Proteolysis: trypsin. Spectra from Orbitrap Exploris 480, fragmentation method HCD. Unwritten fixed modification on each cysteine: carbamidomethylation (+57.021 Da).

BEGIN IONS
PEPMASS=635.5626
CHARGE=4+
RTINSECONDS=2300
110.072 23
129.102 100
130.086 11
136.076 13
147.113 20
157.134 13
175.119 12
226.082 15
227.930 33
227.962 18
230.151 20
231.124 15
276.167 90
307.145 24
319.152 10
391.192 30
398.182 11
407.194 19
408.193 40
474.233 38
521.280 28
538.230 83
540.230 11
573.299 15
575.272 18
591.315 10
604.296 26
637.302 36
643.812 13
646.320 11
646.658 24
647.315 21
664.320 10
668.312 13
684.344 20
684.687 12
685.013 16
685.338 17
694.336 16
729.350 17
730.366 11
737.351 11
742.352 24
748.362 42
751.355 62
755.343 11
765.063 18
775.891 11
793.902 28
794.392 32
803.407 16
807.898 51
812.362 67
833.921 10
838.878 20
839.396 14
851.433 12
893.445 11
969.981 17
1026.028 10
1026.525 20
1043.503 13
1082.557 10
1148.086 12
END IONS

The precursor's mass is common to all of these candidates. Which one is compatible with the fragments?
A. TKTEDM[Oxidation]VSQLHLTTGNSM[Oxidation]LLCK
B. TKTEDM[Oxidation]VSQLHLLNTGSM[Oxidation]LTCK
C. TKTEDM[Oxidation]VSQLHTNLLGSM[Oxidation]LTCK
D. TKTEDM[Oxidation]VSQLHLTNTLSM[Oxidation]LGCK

TKTEDM[Oxidation]VSQLHTNLLGSM[Oxidation]LTCK, candidate C. Per candidate, the matched b and y ions number 5 for A, 10 for B, 13 for C and 6 for D.

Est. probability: 0.99
What each peak is:
ion	m/z
y1	147.113
y2	307.145
y3	408.193
y4	521.280
y5	668.312
y6	755.343
y7	812.362
b2	230.151
b5	575.272
b11 2+	643.812
b12 2+	694.336
b13 2+	751.355
b14 2+	807.898
y1-H2O	129.102
y1-NH3	130.086
y15-NH3 2+	851.433
b12-H2O 2+	685.338
b13-H2O 2+	742.352
H immonium	110.072